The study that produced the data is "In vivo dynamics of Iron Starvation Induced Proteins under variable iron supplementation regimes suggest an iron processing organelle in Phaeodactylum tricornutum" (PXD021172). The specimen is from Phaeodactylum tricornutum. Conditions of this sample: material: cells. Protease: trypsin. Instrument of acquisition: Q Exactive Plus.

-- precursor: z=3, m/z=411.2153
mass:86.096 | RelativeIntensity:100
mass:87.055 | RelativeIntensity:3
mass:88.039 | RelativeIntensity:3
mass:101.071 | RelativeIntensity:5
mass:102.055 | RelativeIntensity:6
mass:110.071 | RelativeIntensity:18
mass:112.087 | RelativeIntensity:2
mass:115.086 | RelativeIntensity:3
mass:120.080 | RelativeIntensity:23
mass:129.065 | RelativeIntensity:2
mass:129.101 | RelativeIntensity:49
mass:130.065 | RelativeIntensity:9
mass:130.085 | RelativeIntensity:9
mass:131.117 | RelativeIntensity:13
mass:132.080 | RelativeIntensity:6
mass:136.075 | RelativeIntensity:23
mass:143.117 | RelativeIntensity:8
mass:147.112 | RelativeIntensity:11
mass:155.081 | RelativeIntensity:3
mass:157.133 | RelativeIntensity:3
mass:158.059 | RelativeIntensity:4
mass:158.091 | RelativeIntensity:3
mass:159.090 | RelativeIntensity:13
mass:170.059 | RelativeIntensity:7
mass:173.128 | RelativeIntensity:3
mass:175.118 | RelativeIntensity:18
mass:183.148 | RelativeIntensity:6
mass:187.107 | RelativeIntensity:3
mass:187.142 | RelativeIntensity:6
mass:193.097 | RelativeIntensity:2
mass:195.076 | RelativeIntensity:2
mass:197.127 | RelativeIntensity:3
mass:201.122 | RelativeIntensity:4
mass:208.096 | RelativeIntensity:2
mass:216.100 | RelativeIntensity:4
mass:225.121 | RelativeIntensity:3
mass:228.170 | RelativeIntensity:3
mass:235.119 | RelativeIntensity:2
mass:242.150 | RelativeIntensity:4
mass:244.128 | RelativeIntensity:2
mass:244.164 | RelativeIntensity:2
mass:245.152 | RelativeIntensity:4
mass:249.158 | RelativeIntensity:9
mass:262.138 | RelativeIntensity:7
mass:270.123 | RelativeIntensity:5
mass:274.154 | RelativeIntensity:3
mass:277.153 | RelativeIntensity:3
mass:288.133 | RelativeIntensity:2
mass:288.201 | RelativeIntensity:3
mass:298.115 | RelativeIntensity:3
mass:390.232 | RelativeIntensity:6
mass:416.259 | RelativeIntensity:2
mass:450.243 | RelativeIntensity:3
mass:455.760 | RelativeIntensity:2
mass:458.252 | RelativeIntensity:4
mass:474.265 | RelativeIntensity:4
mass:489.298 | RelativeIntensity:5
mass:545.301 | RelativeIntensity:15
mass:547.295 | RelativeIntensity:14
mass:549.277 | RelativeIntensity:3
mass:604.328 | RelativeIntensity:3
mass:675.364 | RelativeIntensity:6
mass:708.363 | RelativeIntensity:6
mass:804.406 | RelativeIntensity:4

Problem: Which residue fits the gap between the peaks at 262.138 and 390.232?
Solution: With a residue mass of 128.095, lysine (K) matches the gap of 128.094.

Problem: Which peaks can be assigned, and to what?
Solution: 86.10 imm L/I | 129.10 y1-H2O+ | 159.09 imm W | 147.11 y1+ | 130.09 y1-NH3+ | 262.14 y2+ | 675.36 y6+ | 390.23 y3+ | 102.06 imm E | 101.07 imm Q | 489.30 y4+ | 245.15 y4++ | 804.41 y7+ | 242.15 b2+ | 225.12 b2-NH3+ | 88.04 imm D | 604.33 y5+ | 187.11 y3-NH3++ | 244.13 y2-H2O+

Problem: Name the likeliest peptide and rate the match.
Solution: LQWEADVKDK
Match confidence: secure

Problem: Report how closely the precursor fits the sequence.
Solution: The error is -0.3 ppm, given a calculated m/z of 411.2154.

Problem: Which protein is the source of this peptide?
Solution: eIF3a PCI domain-containing protein (PTTT1_LOCUS14259, A0A8J9S3E1), residues 531 to 540.

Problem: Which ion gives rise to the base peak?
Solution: Peak m/z 86.096 -> imm L/I: the immonium ion of leucine or isoleucine.